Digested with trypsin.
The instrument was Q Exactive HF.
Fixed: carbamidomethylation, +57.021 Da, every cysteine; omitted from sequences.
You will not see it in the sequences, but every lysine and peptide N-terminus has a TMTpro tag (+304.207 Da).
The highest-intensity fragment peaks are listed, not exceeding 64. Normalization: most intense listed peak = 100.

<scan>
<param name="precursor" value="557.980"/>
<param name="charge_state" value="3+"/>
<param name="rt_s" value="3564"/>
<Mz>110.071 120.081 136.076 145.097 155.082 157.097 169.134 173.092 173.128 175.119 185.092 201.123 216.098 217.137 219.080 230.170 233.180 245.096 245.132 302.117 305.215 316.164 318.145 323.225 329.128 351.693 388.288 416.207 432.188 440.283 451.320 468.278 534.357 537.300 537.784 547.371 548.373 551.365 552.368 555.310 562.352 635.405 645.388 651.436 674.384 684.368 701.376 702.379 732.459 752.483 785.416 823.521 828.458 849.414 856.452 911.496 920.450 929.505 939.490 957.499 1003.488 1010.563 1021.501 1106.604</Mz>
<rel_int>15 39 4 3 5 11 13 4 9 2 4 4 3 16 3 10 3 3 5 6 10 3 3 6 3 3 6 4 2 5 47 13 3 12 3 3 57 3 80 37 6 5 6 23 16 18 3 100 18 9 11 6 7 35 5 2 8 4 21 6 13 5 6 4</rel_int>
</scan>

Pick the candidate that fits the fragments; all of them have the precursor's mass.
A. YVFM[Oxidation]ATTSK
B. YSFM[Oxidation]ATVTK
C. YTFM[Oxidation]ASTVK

YSFM[Oxidation]ATVTK, candidate B.

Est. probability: 99%
Matched peaks: 120.081 is F immonium; 136.076 is Y immonium; 145.097 is internal-AT-28; 155.082 is internal-AT-18; 173.092 is internal-AT; 173.128 is internal-TV-28; 201.123 is internal-TV; 219.080 is internal-M[Oxidation]A; 305.215 is whole tag; 440.283 is a1; 451.320 is y1; 468.278 is b1; 534.357 is y2-18; 537.300 is b2-18; 552.368 is y2; 555.310 is b2; 651.436 is y3; 674.384 is a3; 684.368 is b3-18; 702.379 is b3; 752.483 is y4; 785.416 is b4-64; 823.521 is y5; 849.414 is b4; 856.452 is b5-64; 920.450 is b5; 957.499 is b6-64; 1003.488 is b6-18; 1021.501 is b6